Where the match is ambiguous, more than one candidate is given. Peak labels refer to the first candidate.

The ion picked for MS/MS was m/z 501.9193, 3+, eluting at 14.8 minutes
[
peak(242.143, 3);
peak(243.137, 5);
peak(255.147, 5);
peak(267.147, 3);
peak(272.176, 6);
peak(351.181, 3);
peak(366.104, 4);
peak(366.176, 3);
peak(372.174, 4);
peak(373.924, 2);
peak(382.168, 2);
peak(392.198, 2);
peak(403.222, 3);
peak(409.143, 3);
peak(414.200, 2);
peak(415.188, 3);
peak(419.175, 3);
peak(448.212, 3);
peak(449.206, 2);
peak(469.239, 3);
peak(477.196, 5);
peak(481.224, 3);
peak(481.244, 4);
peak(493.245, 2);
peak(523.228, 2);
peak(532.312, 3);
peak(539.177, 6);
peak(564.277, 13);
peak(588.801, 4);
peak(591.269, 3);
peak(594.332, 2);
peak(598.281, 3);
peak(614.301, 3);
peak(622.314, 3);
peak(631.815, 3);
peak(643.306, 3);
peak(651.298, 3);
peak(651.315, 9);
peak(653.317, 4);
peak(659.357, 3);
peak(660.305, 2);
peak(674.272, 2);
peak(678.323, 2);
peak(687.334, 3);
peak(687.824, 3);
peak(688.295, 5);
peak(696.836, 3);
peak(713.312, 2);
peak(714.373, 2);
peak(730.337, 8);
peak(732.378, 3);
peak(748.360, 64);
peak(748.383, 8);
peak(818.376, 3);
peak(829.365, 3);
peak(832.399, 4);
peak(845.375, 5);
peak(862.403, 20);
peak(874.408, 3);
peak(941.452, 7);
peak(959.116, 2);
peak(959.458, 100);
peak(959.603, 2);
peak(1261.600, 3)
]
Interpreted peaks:
272.176  y_2 +PR
564.277  y_4 +YE
651.315  y_5 +S
748.360  y_6 +P
862.403  y_7 +N
959.458  y_8 +P
392.198  y_10³⁺ +SK
1261.600  y_11 +S
243.137  b_2 +LE
255.147  y_2-NH3
366.176  y_6-NH3²⁺
845.375  y_7-NH3
941.452  y_8-H2O
622.314  y_11-H2O²⁺
477.196  int(PSYE)
688.295  int(PNPSYE)
Best hit: LESSKPNPSYEPR, probability 99%
Modified residues: none | Elemental formula: C65H102N18O23 | Calculated monoisotopic mass: 1502.7365 Da | Bond coverage: 8 of 12 | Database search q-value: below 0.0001 | Measured neutral mass: 1502.736 Da

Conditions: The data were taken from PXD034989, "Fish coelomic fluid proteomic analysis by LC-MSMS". The protease used was trypsin. Acquisition instrument: timsTOF Pro.